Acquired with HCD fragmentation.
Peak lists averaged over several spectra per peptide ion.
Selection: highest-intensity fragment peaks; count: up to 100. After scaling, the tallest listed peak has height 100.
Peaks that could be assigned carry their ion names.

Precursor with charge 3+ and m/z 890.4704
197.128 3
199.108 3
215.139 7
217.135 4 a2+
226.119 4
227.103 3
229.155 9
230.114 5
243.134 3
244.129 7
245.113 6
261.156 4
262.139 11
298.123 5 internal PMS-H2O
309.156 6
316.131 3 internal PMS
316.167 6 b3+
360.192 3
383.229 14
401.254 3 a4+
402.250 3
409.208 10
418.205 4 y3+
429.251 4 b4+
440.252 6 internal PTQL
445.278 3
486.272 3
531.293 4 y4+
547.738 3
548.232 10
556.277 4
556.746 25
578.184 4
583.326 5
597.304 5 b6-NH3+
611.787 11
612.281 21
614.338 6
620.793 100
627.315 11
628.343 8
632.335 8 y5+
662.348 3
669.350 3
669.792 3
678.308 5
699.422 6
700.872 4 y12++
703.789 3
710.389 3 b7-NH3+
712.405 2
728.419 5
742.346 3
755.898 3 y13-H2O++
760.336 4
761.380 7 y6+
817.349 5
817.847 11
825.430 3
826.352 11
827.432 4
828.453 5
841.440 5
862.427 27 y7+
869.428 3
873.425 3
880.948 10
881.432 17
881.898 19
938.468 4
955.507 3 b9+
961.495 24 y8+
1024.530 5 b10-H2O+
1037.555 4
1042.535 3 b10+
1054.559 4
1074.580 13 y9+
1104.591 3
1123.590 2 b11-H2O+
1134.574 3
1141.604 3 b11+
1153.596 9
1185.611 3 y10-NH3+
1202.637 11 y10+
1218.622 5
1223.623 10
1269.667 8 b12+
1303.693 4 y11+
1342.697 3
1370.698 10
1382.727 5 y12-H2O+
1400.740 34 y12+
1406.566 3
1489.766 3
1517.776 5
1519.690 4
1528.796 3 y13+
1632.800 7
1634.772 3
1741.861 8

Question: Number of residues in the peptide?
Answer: Residue count: 24.

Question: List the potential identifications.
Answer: PFAIQGLPMSVQPTQLVTETLNER (99%)

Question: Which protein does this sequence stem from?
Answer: Chromosome partition protein MukB (mukB, P22523), residues 120 to 143.

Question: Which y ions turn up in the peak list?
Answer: y3, y4, y5, y6, y7, y8, y9, y10, y11, y12 and y13.

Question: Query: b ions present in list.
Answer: b3, b4, b9, b10, b11 and b12.